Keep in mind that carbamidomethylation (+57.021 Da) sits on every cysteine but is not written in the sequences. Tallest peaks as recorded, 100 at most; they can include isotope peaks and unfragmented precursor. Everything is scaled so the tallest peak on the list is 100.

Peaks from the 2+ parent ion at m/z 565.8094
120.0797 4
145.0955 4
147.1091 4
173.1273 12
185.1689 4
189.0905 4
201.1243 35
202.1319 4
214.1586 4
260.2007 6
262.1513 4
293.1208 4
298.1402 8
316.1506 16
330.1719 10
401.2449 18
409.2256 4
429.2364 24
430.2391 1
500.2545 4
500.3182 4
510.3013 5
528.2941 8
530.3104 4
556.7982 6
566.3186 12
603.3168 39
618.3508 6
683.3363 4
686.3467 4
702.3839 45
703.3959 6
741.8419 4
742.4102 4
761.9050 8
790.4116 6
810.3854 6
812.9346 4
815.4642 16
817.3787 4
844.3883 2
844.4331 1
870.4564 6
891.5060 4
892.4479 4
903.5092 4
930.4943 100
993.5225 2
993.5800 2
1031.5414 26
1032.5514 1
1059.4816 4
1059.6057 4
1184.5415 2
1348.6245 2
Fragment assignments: 260.20 -> y2, 603.32 -> y5, 702.38 -> y6, 815.46 -> y7, 930.49 -> y8, 1031.54 -> y9, 201.12 -> b2, 316.15 -> b3, 429.24 -> b4, 528.29 -> b5, 298.14 -> b3-18, 510.30 -> b5-18, 173.13 -> a2, 556.80 -> p-18^2, 430.24 -> b4+i, 1032.55 -> y9+i
Possible sequences: {"VTDIVPDMLK": 0.99}
Chemical formula: C50H87N11O16S
Explained intensity: 66%
Backbone bonds with an ion: 6 of 9
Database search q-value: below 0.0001
Measured neutral mass: 1129.604 Da

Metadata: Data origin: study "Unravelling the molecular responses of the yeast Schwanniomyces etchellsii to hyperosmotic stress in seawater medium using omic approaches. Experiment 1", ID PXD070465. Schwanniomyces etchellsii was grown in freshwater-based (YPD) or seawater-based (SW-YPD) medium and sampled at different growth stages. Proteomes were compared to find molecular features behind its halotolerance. Sample details: organism: Schwanniomyces etchellsii; strain: CECT 11406; material: yeast cells. Protease: trypsin. Mass spectrometer: TripleTOF 6600+.